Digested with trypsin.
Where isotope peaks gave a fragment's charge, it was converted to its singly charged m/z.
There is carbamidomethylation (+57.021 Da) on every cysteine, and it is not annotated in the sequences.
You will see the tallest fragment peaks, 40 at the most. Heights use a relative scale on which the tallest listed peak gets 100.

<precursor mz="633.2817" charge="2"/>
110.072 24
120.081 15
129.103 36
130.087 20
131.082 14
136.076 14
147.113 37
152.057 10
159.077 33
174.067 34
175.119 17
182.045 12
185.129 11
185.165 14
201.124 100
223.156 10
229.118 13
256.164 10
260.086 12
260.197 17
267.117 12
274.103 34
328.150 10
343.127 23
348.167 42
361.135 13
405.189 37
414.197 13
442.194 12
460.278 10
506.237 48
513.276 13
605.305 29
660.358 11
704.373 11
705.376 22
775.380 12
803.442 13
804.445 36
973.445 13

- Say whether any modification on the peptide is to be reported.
  Yes, the following: oxidation on M4.

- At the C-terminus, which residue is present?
  K = lysine.

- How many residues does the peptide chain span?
  Its length is 11 residues.

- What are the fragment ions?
  y1 147.113
y2 260.197
y4 460.278
y6 660.358
y7 775.380
b2 229.118
y1-H2O 129.103
y1-NH3 130.087
y9-CH4SO 973.445
a2 201.124

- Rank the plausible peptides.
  {"DIDM[+15.9949]DAEAEIK": "99%"}

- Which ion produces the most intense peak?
  That's a2 at m/z 201.124, in other words the first 2 residues (DI), charge 1+, minus CO.